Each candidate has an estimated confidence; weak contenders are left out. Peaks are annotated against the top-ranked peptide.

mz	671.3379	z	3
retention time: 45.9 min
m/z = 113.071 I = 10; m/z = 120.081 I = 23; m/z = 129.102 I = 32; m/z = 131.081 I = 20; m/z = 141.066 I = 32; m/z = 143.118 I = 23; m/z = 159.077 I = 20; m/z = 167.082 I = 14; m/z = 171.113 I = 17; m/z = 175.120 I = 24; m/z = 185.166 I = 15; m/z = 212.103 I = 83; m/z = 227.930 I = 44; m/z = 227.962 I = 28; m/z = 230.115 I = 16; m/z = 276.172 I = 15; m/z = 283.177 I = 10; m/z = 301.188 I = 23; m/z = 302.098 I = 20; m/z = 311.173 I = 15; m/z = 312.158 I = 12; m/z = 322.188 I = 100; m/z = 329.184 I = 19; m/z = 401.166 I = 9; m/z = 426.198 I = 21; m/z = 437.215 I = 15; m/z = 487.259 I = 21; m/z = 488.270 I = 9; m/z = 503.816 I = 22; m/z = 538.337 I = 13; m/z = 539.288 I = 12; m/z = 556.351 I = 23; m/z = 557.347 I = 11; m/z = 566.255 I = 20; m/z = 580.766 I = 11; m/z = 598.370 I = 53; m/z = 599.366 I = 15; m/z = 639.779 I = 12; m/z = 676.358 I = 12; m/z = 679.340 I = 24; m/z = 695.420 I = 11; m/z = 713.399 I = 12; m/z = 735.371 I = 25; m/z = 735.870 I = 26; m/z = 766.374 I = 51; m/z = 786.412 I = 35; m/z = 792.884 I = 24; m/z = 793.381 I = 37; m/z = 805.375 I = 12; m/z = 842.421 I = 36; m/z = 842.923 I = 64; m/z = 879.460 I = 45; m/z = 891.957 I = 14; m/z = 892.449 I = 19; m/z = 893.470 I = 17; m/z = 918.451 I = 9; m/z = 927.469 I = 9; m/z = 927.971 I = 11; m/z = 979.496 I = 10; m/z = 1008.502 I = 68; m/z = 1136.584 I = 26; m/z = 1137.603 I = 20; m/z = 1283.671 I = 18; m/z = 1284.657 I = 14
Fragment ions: [(175.120, "y1 +R"), (322.188, "y2 +F"), (437.215, "y3 +D"), (566.255, "y4 +E"), (679.340, "y5 +L"), (766.374, "y6 +S"), (879.460, "y7 +L"), (1008.502, "y8 +E"), (1136.584, "y9 +K"), (1283.671, "y10 +F"), (735.371, "y12++ +GE"), (792.884, "y13++ +D"), (842.421, "y14++ +V"), (891.957, "y15++ +V"), (927.469, "y16++ +A"), (159.077, "b2 +GT"), (230.115, "b3 +A"), (329.184, "b4 +V"), (141.066, "b2-H2O"), (212.103, "b3-H2O"), (311.173, "b4-H2O"), (131.081, "a2"), (301.188, "a4"), (143.118, "int AV-CO"), (171.113, "int AV"), (276.172, "int FK"), (302.098, "int DGE"), (401.166, "int VDGE"), (120.081, "immonium F"), (735.870, "y12++ 13C"), (793.381, "y13++ 13C"), (842.923, "y14++ 13C"), (927.971, "y16++ 13C")]
What it could be:
1. GTAVVDGEFKELSLEDFR (very high, 99%)
Modified residues: none; Monoisotopic mass: 2010.9898 Da; Precursor mass error: +1.0 ppm; Matched intensity: 64%; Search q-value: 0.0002; Residues whose order the peaks leave open: G1-T2, G7-E8

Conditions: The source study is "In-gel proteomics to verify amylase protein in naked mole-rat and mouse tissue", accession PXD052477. The study's record names Mus musculus and Heterocephalus glaber. Sample details: extract: in-gel tryptic digest. The peptides come from proteins digested with trypsin. Instrument: Orbitrap Exploris 480 (fragmentation by HCD).